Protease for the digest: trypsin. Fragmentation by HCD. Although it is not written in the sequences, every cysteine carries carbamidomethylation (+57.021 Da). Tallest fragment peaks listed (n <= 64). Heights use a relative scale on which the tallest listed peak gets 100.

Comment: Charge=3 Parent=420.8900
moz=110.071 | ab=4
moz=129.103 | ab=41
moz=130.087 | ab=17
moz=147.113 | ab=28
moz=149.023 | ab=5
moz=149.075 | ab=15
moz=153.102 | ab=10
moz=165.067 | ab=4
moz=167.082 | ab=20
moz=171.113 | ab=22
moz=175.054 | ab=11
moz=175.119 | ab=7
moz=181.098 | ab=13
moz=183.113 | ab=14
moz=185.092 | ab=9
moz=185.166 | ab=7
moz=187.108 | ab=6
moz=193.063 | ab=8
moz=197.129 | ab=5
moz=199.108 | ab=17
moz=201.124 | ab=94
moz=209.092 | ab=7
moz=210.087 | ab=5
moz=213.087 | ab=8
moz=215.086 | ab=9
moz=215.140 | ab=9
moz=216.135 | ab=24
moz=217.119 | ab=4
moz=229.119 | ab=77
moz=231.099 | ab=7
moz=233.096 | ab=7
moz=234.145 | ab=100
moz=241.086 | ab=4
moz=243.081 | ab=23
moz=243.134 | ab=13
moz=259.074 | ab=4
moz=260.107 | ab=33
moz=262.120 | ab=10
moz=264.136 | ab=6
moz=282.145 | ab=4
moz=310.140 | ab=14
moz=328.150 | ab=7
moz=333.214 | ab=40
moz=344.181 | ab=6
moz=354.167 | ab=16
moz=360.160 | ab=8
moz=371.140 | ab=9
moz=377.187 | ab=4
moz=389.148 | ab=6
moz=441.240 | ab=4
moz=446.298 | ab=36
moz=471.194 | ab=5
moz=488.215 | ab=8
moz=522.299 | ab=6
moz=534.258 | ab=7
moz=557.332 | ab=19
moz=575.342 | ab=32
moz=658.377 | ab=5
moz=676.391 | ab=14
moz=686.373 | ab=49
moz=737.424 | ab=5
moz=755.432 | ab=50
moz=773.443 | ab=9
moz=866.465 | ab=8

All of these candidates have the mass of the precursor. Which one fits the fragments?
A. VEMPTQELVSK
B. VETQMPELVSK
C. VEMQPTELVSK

C
Matching b and y ions: 7 for A, 6 for B and 10 for C.

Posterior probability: 99%
Annotated peaks: 129.103 (y1-H2O), 130.087 (y1-NH3), 147.113 (y1), 171.113 (internal-PT-CO), 181.098 (internal-PT-H2O), 187.108 (internal-VS), 199.108 (internal-PT), 201.124 (a2), 213.087 (internal-TE-H2O), 215.140 (y4-NH3^2+), 216.135 (y2-H2O), 217.119 (y2-NH3), 229.119 (b2), 231.099 (internal-TE), 234.145 (y2), 243.134 (internal-EL), 260.107 (internal-MQ), 310.140 (internal-PTE-H2O), 328.150 (internal-PTE), 333.214 (y3), 344.181 (internal-TEL), 360.160 (b3), 371.140 (internal-EMQ-H2O), 389.148 (internal-EMQ), 446.298 (y4), 471.194 (b4-NH3), 488.215 (b4), 557.332 (y5-H2O), 575.342 (y5), 658.377 (y6-H2O), 676.391 (y6), 755.432 (y7-H2O), 773.443 (y7)